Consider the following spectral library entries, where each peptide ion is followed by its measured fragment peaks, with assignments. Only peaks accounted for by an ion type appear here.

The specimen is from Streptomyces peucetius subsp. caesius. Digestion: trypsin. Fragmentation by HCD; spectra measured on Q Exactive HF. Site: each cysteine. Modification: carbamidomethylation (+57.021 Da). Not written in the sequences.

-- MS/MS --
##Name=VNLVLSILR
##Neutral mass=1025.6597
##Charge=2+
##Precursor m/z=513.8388
72.082; 66 imm V | 86.097; 30 imm L/I | 87.056; 2 imm N | 158.093; 2 y(1)-NH3 | 175.120; 21 y(1) |
183.113; 2 LS-H2O internal | 185.165; 9 LV-CO internal | 186.124; 8 a(2) | 197.092; 17 b(2)-NH3 | 200.140; 12 NL-CO internal |
201.122; 2 LS internal | 213.160; 6 LV internal | 214.119; 100 b(2) | 228.134; 9 NL internal | 271.176; 8 y(2)-NH3 |
282.182; 16 VLS-H2O internal | 288.203; 5 y(2) | 296.196; 3 LSI-H2O internal | 299.207; 3 a(3) | 300.193; 2 VLS internal |
309.192; 3 b(3)-H2O | 310.176; 3 b(3)-NH3 | 314.206; 2 LSI internal | 327.203; 37 b(3) | 384.263; 3 y(3)-NH3 |
401.288; 5 y(3) | 426.275; 2 b(4) | 471.293; 3 y(4)-NH3 | 488.320; 27 y(4) | 583.392; 2 y(5)-H2O |
584.374; 3 y(5)-NH3 | 601.404; 88 y(5) | 700.472; 53 y(6) | 813.556; 37 y(7)
Probability: 99%